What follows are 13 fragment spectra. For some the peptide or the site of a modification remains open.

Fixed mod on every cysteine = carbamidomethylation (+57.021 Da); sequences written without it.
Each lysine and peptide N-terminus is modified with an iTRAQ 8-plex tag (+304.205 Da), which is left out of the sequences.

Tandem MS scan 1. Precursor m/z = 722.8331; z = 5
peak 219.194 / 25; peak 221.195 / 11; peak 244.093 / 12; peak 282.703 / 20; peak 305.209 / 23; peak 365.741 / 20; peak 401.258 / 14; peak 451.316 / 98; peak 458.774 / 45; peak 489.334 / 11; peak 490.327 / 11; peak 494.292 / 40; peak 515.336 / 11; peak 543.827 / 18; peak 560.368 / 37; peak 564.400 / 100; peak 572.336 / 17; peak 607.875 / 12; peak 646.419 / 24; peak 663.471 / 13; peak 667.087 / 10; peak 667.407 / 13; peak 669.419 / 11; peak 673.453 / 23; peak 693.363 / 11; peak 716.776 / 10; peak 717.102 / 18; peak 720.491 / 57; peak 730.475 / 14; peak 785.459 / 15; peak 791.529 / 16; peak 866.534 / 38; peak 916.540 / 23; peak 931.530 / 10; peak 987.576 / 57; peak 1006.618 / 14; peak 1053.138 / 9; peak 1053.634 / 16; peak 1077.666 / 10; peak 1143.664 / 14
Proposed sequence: ALALGADAVGVGKPYLWGLAAGGTAGVIK with an M+1 precursor
Match confidence: very strong, 99%
Modified residues: only the fixed ones | Formula: C146[13C]21H274N41[15N]3O43 | Backbone bonds with an ion: 16 of 28 | Protein: FMN hydroxy acid dehydrogenase domain-containing protein (PTTT1_LOCUS47036, A0A8J9SF58) | Organism: Phaeodactylum tricornutum | Observed mass: 3609.129 Da (M+1 peak)
Marked peaks:
244.093  int. GAD
282.703  y2++
451.316  y1
489.334  b2
490.327  int. GK
560.368  b3
564.400  y2
646.419  int. GVGK
663.471  y3
673.453  b4
720.491  y4
730.475  b5
791.529  y5
866.534  b13++
916.540  b7
987.576  b8
1006.618  y8
1053.138  b16++
1053.634  b16++ iso1
1077.666  y9
1143.664  b10

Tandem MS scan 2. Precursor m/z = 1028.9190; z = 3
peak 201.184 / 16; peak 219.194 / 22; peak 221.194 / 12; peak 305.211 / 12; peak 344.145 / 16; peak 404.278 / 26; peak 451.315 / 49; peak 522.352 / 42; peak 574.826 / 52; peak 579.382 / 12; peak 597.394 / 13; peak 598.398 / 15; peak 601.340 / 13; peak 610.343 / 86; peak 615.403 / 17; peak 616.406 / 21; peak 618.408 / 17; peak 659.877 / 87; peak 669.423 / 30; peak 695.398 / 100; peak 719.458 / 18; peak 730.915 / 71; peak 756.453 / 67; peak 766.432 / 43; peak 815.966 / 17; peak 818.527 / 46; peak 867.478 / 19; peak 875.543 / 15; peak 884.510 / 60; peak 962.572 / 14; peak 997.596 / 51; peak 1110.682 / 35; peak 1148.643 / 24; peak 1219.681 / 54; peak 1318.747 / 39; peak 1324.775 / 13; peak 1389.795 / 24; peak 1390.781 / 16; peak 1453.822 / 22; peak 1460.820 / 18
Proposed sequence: VTLTVGSGEAVAAAVEDVLLQSFAK with an M+1 precursor
Match confidence: very strong, 99%
Modified residues: only the fixed ones | Formula: C124[13C]14H231N33[15N]2O43 | Backbone bonds with an ion: 20 of 24 | Protein: Uncharacterized protein (PTTT1_LOCUS24149, A0A8J9SWI7) | Organism: Phaeodactylum tricornutum | Observed mass: 3083.735 Da (M+1 peak)
Marked peaks:
305.211  whole tag
344.145  int. VED
404.278  b1
451.315  y1
522.352  y2
618.408  b3
669.423  y3
719.458  b4
756.453  y4
818.527  b5
867.478  y5-NH3
875.543  b6
884.510  y5
962.572  b7
997.596  y6
1110.682  y7
1148.643  b9
1219.681  b10
1318.747  b11
1324.775  y9
1389.795  b12
1453.822  y10
1460.820  b13

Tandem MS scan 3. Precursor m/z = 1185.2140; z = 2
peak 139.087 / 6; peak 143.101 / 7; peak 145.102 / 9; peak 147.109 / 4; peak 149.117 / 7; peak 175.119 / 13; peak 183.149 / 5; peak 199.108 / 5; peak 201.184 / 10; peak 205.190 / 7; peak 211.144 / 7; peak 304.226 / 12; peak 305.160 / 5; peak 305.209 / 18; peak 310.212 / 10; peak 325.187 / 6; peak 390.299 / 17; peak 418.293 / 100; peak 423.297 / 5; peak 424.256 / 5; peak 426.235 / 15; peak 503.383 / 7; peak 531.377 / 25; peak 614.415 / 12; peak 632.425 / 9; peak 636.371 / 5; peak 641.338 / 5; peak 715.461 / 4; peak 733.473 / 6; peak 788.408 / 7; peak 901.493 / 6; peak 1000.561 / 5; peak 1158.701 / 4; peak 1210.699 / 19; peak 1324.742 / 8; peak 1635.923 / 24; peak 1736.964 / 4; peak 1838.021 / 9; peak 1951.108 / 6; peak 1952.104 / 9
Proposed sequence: LITTPTLNPIVIFGYVFR with an M+1 precursor
Match confidence: very strong, 99%
Modified residues: only the fixed ones | Formula: C108[13C]7H182N25[15N]O27 | Backbone bonds with an ion: 11 of 17 | Protein: Photosystem II CP43 reaction center protein (psbC, A0A6B9XQU0) | Organism: Phaeodactylum tricornutum | Observed mass: 2368.413 Da (M+1 peak)
Marked peaks:
175.119  y1
183.149  int. PI-CO
199.108  int. TP
211.144  int. PI
305.160  y2-NH3
310.212  int. PIV
325.187  int. LNP
390.299  a1
418.293  b1
423.297  int. PIVI
424.256  int. NPIV
426.235  int. PTLN
503.383  a2
531.377  b2
614.415  b3-H2O
632.425  b3
636.371  int. PTLNPI
641.338  y5
715.461  b4-H2O
733.473  b4
788.408  y6
901.493  y7
1000.561  y8
1158.701  b8
1210.699  y10
1324.742  y11
1635.923  y14
1736.964  y15
1838.021  y16
1951.108  y17
1952.104  y17 iso1

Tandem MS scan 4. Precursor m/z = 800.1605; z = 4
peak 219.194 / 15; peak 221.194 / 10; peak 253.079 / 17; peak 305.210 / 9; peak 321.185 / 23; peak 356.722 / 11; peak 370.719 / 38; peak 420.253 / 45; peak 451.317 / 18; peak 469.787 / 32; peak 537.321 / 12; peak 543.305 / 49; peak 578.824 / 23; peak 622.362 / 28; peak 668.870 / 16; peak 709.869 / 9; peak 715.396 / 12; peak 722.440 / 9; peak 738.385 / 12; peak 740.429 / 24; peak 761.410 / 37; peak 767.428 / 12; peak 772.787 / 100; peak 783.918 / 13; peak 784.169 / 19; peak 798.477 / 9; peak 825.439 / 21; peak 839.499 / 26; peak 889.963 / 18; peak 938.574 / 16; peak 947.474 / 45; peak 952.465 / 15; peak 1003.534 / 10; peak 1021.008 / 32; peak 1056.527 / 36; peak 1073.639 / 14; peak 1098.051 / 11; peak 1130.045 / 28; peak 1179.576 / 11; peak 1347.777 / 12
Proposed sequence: HGAAVVVM[Oxidation]AFDEQGQAATEDEKIR with an M+1 precursor
Match confidence: strong, 90%
Modified residues: oxidation on M8 | Formula: C123[13C]14H222N38[15N]2O45S | Backbone bonds with an ion: 11 of 23 | Protein: Methionine synthase (METH, B7GBG7) | Organism: Phaeodactylum tricornutum | Observed mass: 3196.613 Da (M+1 peak)
Marked peaks:
305.210  whole tag
321.185  b4++
370.719  b5++
420.253  b6++
469.787  b7++
543.305  b8++
578.824  b9++
668.870  y9++
709.869  b11++
740.429  b5
761.410  y11++
783.918  prec-CH4SO++++
784.169  prec-CH4SO++++ iso1
825.439  y12++
839.499  b6
889.963  y13++
938.574  b7
947.474  y14++
1021.008  y15++
1056.527  y16++
1098.051  y17-CH4SO++
1130.045  y17++
1179.576  y18++

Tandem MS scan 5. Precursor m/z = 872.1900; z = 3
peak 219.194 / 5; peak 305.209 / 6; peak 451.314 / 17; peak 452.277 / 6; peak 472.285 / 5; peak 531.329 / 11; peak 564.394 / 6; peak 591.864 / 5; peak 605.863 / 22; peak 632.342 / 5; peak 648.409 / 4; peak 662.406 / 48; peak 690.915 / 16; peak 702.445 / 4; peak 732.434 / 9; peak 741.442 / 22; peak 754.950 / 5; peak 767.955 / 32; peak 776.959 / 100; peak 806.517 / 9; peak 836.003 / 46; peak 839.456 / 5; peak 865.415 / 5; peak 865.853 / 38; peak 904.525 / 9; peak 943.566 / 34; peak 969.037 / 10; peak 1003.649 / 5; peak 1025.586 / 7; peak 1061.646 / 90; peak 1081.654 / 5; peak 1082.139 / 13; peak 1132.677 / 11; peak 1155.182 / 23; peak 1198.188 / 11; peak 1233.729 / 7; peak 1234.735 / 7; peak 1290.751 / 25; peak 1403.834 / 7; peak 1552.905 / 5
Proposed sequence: FAGLIHPGLIGTAPSAELLK with an M+1 precursor
Match confidence: very strong, 99%
Modified residues: only the fixed ones | Formula: C108[13C]14H201N29[15N]2O31 | Backbone bonds with an ion: 12 of 19 | Protein: Formidase (PHATRDRAFT_54476, B7FYS6) | Organism: Phaeodactylum tricornutum | Observed mass: 2613.548 Da (M+1 peak)
Marked peaks:
305.209  whole tag
451.314  y1
452.277  b1
472.285  b6++
531.329  y7++
564.394  y2
605.863  b9++
662.406  b10++
690.915  b11++
732.434  b12-H2O++
741.442  b12++
767.955  b13-H2O++
776.959  b13++
806.517  b5
836.003  y14++
865.853  prec-H2O+++
904.525  b16++
943.566  b6
969.037  b17++
1025.586  b18++
1061.646  y7
1081.654  y19++
1082.139  b19++
1132.677  y8
1233.729  y9
1234.735  y9 iso1
1290.751  y10
1403.834  y11
1552.905  b13

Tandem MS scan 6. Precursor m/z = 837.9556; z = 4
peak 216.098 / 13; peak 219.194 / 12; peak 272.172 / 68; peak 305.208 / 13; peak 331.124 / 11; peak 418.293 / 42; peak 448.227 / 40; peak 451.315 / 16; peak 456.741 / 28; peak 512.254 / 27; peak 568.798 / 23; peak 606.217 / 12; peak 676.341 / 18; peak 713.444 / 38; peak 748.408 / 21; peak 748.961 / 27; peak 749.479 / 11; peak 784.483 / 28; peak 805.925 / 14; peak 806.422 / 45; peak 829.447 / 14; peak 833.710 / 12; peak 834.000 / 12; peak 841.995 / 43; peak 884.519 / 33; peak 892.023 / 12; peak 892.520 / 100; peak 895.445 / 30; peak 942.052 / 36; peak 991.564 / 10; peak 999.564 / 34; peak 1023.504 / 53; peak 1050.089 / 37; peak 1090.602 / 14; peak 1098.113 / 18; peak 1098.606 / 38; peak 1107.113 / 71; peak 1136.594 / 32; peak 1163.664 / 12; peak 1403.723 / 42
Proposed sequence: ISDQM[Oxidation]QINTDDTDAAGNKIEIK
Match confidence: moderate, 75%
Observed mass: 3347.793 Da
Marked peaks:
331.124  int. SDQ
418.293  b1
451.315  y1
748.408  b4
834.000  y10++
884.519  y11++
895.445  b5
942.052  y12++
999.564  y13++
1023.504  b6
1050.089  y14++
1098.113  y15-H2O++
1098.606  y15-H2O++ iso1
1107.113  y15++
1136.594  b7

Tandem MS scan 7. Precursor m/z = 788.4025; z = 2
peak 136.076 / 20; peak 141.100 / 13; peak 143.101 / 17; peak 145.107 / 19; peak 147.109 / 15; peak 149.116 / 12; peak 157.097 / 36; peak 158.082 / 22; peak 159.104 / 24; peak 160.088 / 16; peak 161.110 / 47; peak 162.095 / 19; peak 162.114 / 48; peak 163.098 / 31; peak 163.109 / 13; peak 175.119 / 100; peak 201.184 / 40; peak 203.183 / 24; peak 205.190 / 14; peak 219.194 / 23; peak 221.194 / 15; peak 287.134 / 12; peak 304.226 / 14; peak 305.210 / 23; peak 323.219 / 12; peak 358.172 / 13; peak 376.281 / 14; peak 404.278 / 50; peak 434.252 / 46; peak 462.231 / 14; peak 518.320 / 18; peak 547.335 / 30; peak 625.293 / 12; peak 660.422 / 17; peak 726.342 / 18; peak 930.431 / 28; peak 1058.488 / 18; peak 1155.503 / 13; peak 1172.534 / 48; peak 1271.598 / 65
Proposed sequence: VNQGFTYSAQ[Deamidated]R
Match confidence: very strong, 99%
Modified residues: deamidation on Q10 | Formula: C62[13C]7H106N19[15N]O22 | Error: -5.8 ppm | Backbone bonds with an ion: 7 of 10 | Protein: LMBR1-like membrane protein (PHATRDRAFT_30810, B7GCP5) | Organism: Phaeodactylum tricornutum | Observed mass: 1574.790 Da
Marked peaks:
136.076  Y immonium
175.119  y1
287.134  y2-NH3
305.210  whole tag
358.172  y3-NH3
404.278  b1
462.231  y4
518.320  b2
625.293  y5
726.342  y6
930.431  y8
1058.488  y9
1155.503  y10-NH3
1172.534  y10

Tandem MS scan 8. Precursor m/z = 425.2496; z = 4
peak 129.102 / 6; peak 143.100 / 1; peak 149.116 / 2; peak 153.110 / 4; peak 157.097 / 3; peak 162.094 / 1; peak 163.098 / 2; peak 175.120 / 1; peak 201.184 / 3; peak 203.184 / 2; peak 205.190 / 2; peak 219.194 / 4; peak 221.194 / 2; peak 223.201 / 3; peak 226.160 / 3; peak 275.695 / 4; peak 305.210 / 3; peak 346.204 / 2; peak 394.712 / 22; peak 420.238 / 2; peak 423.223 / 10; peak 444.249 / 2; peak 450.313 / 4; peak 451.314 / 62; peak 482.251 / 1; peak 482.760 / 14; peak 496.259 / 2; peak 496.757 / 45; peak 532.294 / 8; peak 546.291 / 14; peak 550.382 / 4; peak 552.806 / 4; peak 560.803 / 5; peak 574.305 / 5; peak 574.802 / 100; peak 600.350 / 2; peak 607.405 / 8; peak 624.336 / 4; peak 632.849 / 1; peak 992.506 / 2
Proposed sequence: DRPN[Deamidated]GFVGVK
Match confidence: very strong, 98%
Modified residues: deamidation on N4 | Formula: C62[13C]14H124N20[15N]2O21 | Error: -1.7 ppm | Backbone bonds with an ion: 7 of 9 | Protein: Carbamoyl phosphate synthase arginine-specific large chain (PHATRDRAFT_24195, B7GEG8) | Organism: Phaeodactylum tricornutum | Observed mass: 1696.969 Da
Marked peaks:
129.102  int. VG-CO
157.097  int. VG
226.160  y1++
275.695  y2++
305.210  whole tag
394.712  b4++
420.238  b1
423.223  b5++
451.314  y1
496.757  b6++
546.291  b7++
550.382  y2
574.802  b8++
607.405  y3
624.336  b9++
992.506  b6

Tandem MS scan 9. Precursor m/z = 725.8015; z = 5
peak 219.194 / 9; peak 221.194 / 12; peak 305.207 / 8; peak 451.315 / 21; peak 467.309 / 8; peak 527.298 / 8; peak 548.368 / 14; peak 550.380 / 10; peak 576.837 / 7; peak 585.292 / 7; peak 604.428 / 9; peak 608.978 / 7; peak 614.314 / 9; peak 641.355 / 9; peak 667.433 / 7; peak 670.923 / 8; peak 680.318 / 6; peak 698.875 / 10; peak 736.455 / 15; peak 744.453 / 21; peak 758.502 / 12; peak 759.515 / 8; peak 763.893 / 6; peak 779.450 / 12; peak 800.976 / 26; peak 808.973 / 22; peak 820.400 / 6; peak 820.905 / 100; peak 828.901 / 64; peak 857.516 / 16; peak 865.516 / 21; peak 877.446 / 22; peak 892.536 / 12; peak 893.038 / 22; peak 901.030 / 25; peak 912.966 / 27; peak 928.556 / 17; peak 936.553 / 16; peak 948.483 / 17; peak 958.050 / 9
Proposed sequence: no reliable match
Observed mass: 3623.971 Da

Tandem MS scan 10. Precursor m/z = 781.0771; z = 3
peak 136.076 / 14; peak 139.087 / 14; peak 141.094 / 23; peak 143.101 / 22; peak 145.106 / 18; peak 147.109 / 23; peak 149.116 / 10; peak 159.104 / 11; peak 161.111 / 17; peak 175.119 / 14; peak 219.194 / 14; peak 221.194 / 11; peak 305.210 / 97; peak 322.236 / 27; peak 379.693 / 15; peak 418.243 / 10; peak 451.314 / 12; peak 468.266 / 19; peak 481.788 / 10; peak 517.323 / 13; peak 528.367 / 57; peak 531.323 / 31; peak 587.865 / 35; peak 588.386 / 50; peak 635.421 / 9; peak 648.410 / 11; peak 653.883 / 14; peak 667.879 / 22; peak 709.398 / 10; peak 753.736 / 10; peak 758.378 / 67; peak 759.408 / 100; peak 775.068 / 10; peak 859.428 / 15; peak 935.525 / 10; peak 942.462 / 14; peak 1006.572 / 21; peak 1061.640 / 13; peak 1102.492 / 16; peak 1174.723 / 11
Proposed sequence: FRPGLSVLCM[Oxidation]TPNETAAR with an M+1 precursor
Match confidence: strong, 90%
Modified residues: oxidation on M10 | Formula: C93[13C]7H166N29[15N]O30S2 | Backbone bonds with an ion: 8 of 17 | Protein: Pyruvate kinase (PK4, Q2TSW7) | Organism: Phaeodactylum tricornutum | Observed mass: 2340.209 Da (M+1 peak)
Marked peaks:
175.119  y1
305.210  whole tag
379.693  y7++
418.243  y4
481.788  b6++
531.323  b7++
587.865  b8++
667.879  b9++
758.378  y7
759.408  prec-CH4SO+++
775.068  prec-NH3+++
859.428  y8
942.462  y9-CH4SO
1061.640  b7
1102.492  y10-CH4SO
1174.723  b8

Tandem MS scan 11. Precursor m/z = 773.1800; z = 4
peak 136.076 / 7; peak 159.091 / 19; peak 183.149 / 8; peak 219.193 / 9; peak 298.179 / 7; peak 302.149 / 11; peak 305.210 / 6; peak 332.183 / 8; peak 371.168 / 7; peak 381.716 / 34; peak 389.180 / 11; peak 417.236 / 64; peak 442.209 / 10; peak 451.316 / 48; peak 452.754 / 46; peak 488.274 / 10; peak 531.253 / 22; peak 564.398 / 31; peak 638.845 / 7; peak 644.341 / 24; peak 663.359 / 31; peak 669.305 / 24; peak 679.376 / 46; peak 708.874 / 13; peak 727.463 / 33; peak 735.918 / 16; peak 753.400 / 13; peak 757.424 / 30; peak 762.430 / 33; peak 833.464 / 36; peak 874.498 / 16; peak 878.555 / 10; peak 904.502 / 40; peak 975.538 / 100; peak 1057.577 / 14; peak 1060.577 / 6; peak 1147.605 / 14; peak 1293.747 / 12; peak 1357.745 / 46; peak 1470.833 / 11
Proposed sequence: TEGAVAAAPFGSAAILPISWM[Oxidation]YIK with an M+1 precursor
Match confidence: very strong, 99%
Modified residues: oxidation on M21 | Formula: C130[13C]14H226N32[15N]2O38S | Backbone bonds with an ion: 13 of 23 | Protein: Glycine cleavage system P protein (GDCP, B7G5Z8) | Organism: Phaeodactylum tricornutum | Observed mass: 3088.691 Da (M+1 peak)
Marked peaks:
136.076  Y immonium
159.091  W immonium
302.149  int. PFG
305.210  whole tag
389.180  int. PFGS
451.316  y1
531.253  int. PFGSAA
564.398  y2
663.359  b4
679.376  y8++
727.463  y3
735.918  y9++
762.430  b5
833.464  b6
874.498  y4
904.502  b7
975.538  b8
1057.577  y16++
1060.577  y5
1147.605  y6
1293.747  y8-CH4SO
1357.745  y8
1470.833  y9

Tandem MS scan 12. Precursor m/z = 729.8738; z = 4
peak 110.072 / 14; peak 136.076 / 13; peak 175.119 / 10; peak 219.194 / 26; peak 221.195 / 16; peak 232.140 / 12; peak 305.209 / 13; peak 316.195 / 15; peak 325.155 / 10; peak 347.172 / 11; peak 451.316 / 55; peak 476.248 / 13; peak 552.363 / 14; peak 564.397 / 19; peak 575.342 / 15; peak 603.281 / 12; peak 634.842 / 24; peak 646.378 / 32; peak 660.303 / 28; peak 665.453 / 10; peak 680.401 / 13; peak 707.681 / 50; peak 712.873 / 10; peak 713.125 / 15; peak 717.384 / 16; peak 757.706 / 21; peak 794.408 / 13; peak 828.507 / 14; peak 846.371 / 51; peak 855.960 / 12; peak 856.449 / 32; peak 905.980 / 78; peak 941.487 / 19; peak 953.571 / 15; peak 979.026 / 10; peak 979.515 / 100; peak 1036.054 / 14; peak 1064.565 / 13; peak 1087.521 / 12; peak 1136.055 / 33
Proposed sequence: GNVAPPADDDRISVVFIGEGGAQN[Deamidated]GR
Match confidence: strong, 95%
Modified residues: deamidation on N24 | Formula: C117[13C]7H198N37[15N]O43 | Error: -0.7 ppm | Backbone bonds with an ion: 13 of 25 | Protein: Transketolase-like pyrimidine-binding domain-containing protein (PTTT1_LOCUS10508, A0A8J9SH34) | Organism: Phaeodactylum tricornutum | Observed mass: 2915.466 Da
Marked peaks:
175.119  y1
232.140  y2
305.209  whole tag
347.172  y3
575.342  b3
603.281  y6
646.378  b4
660.303  y7
757.706  y22+++
846.371  y9
856.449  b14++
905.980  b15++
979.515  b16++
1036.054  b17++
1064.565  b18++
1087.521  y21++
1136.055  y22++

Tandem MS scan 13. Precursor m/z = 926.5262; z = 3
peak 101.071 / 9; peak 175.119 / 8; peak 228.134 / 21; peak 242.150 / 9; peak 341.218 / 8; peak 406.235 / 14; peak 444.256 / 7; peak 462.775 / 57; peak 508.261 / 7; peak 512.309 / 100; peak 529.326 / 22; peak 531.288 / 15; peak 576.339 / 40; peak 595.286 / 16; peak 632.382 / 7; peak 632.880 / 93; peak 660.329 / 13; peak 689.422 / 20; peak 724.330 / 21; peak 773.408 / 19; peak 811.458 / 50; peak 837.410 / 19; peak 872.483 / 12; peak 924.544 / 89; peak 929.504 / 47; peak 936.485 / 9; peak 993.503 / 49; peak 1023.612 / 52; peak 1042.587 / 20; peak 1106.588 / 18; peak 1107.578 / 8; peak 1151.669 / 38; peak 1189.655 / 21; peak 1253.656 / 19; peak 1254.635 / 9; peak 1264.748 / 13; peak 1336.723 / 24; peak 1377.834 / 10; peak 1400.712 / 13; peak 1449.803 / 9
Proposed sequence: E[Dehydrated]IPAGGLVQLLFFIGVLESSVM[Oxidation]R
Match confidence: strong, 85%
Modified residues: dehydration on E1 and oxidation on M22 | Formula: C122[13C]7H209N30[15N]O34S | Error: +2.3 ppm | Backbone bonds with an ion: 16 of 22 | Observed mass: 2776.557 Da
Marked peaks:
101.071  Q immonium
175.119  y1
228.134  int. VQ
242.150  int. QL
341.218  int. LVQ
444.256  y4-CH4SO
508.261  y4
529.326  b2
531.288  y5-CH4SO
595.286  y5
660.329  y6-CH4SO
724.330  y6
811.458  b6
837.410  y7
872.483  y8-CH4SO
924.544  b7
929.504  y9-CH4SO
936.485  y8
993.503  y9
1023.612  b8
1042.587  y10-CH4SO
1106.588  y10
1151.669  b9
1189.655  y11-CH4SO
1253.656  y11
1264.748  b10
1336.723  y12-CH4SO
1377.834  b11
1400.712  y12
1449.803  y13-CH4SO

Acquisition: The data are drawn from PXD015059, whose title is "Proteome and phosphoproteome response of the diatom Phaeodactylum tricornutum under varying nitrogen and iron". Sample source (organism): Phaeodactylum tricornutum. Digestion enzyme: trypsin. Analysis was carried out on LTQ Orbitrap Velos.